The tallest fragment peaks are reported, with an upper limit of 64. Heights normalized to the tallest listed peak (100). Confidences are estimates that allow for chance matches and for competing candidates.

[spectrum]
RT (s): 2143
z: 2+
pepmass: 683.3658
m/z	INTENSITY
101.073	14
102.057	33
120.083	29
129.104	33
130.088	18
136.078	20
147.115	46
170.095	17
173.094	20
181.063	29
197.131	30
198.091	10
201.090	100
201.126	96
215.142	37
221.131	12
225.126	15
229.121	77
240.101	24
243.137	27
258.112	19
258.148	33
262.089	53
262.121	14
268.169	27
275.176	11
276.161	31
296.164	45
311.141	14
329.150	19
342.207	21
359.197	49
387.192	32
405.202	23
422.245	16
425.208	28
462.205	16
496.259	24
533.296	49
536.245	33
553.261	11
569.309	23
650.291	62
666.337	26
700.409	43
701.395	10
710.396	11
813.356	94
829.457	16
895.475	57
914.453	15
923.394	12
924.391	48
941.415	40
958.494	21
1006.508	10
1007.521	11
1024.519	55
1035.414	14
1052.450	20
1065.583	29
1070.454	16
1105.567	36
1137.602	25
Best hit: DIIEGQTIHPDK
Certainty: 99%
Modified residues: none; Formula: C59H96N16O21; Mass error: +17.2 ppm; Bond coverage: 7 of 11; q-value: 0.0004
Identified fragments: 101.073: Q immonium; 102.057: E immonium; 129.104: y1-H2O; 130.088: y1-NH3; 147.115: y1; 201.126: a2; 229.121: b2; 342.207: b3; 359.197: y3; 496.259: y4; 569.309: y10++; 710.396: y6; 895.475: y8; 1006.508: y9-H2O; 1007.521: b9; 1024.519: y9; 1137.602: y10
Likely interfering peptide: NM[Oxidation]FEEPNQTIK, charge 2, m/z 683.83; its peaks: 262.089: b2; 700.409: y6; 829.457: y7; 958.494: y8; 1105.567: y9

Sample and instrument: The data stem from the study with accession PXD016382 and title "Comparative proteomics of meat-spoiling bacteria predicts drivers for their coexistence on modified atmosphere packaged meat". Experimental condition: material: bacterial cells; medium: meat simulation medium; time: exponential growth phase. Protease used: trypsin. Recorded with HCD fragmentation (instrument: Q Exactive HF-X).